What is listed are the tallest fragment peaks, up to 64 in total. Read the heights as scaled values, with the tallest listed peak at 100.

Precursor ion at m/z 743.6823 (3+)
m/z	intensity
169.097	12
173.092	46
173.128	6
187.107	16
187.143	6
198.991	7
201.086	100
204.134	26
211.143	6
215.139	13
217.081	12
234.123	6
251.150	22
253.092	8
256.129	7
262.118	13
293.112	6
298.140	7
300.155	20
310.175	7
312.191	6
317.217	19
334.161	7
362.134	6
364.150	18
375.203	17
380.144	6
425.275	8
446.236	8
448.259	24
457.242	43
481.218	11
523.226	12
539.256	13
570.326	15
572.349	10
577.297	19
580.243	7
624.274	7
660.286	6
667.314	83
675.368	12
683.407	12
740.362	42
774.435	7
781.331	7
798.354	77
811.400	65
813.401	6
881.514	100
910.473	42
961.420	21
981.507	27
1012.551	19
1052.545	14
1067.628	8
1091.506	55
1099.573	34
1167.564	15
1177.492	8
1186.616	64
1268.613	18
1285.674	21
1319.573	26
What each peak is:
* 667.314 = b6+
* 798.354 = b7+
* 811.400 = y7+
* 910.473 = y8+
* 740.362 = y6+
* 981.507 = y9+
* 1319.573 = b12+
* 204.134 = y2+
* 448.259 = y4+
* 251.150 = b2+
* 961.420 = b8+
* 577.297 = y5+
* 317.217 = y3+
* 1268.613 = y12+
* 364.150 = internal AYE
* 187.107 = y2-NH3+
* 1167.564 = y11+
* 1052.545 = y10+
* 539.256 = b5+
* 523.226 = b9-NH3++
* 217.081 = internal TD
* 481.218 = b8++
* 1177.492 = b10+
* 781.331 = b7-NH3+
* 334.161 = b6++
* 580.243 = b10-H2O++
* 362.134 = internal YTD-H2O
* 293.112 = internal YE
* 380.144 = internal YTD
* 660.286 = b12++
Best candidate: HLSSNQMYTDAAVAYEMLGK [high, 99%]
PTMs: none
Chemical formula: C96H149N25O32S2
Monoisotopic mass: 2228.0242 Da
Error: +0.4 ppm
Matched intensity: 48%
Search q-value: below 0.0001
Protein: Elongator complex protein 1 (IKI3, Q06706)
Measured neutral mass: 2228.025 Da
Order taken from the database: H1-L2, S3-N5, G19-K20

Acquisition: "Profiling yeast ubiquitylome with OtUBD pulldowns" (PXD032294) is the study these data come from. The sample is from Saccharomyces cerevisiae. Sample conditions: material: whole cell lysate, affinity pulldown eluate; medium: YPD; time: mid-exponential phase. Digestion enzyme: trypsin. Acquisition was done on Q Exactive.